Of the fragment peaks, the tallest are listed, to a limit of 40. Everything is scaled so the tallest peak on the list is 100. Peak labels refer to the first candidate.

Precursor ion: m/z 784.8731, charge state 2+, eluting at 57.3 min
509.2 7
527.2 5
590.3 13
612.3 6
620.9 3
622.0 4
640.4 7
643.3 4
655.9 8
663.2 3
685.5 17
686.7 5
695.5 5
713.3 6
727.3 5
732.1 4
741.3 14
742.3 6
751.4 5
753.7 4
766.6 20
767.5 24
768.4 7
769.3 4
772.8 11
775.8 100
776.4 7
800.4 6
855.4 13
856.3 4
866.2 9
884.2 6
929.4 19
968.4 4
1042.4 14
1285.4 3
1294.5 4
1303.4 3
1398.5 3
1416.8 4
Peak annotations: 685.5 -> y6, 800.4 -> y7, 929.4 -> y8, 590.3 -> y10^2, 655.9 -> y11^2, 640.4 -> b5, 884.2 -> b7, 1303.4 -> b11, 751.4 -> b6-H2O, 866.2 -> b7-H2O, 1285.4 -> b11-H2O, 1398.5 -> b12-H2O, 612.3 -> a5, 741.3 -> a6, 1042.4 -> b9 or y9, 775.8 -> p-H2O^2
What it could be: {"EEMHLEDSANFIK[+6.0201]": "99%"}
PTMs: a heavy SILAC label on K13
Molecular formula: C61[13C]6H103N17O24S
Calculated mass: 1567.7284 Da
Error: +2.1 ppm
Intensity explained: 58%
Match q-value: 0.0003
From protein: Sarcoplasmic/endoplasmic reticulum calcium ATPase 2 (Atp2a2, O55143)
Observed mass: 1567.732 Da

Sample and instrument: The sample was prepared from Mus musculus. Conditions of this sample: strain: TtT/GF; material: cultured cells; silac mix: vehicle (light) and SB431542 TGFβ receptor I inhibitor (heavy); fraction: fraction 3. Protein digestion was performed with trypsin. The measurements were made on LTQ Orbitrap. Fragment m/z values are accurate only to about 0.5.